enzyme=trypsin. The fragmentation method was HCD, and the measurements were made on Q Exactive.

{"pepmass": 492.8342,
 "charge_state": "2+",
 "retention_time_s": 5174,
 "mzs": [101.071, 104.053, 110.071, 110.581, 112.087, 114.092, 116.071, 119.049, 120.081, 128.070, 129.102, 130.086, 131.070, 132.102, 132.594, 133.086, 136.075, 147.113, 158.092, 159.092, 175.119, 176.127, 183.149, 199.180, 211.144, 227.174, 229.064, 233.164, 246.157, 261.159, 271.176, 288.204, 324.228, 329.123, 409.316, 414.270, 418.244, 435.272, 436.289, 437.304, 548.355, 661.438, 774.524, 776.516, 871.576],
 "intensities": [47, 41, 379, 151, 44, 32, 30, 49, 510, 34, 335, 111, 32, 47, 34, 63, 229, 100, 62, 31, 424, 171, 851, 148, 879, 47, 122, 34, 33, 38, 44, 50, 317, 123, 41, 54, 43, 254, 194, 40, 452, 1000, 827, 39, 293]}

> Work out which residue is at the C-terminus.
Arginine, R.

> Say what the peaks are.
175.12  y1
288.20  y2
435.27  y3
548.36  y4
661.44  y5
774.52  y6
871.58  y7
436.29  y7^2+
211.14  b2
324.23  b3
158.09  y1-NH3
271.18  y2-NH3
418.24  y3-NH3
183.15  a2
199.18  internal LL-CO
227.17  internal LL
233.16  internal IF-CO
261.16  internal IF
112.09  imm R-NH3
120.08  imm F

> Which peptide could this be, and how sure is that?
LPLLIFLR (99%)

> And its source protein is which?
Small ribosomal subunit protein eS4 (RpS4, P41042), residues 42 to 49.

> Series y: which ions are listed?
y1, y2, y3, y4, y5, y6 and y7.

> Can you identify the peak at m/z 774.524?
The identity of the m/z 774.524 peak is y6: the last 6 residues (LLIFLR), charge 1+.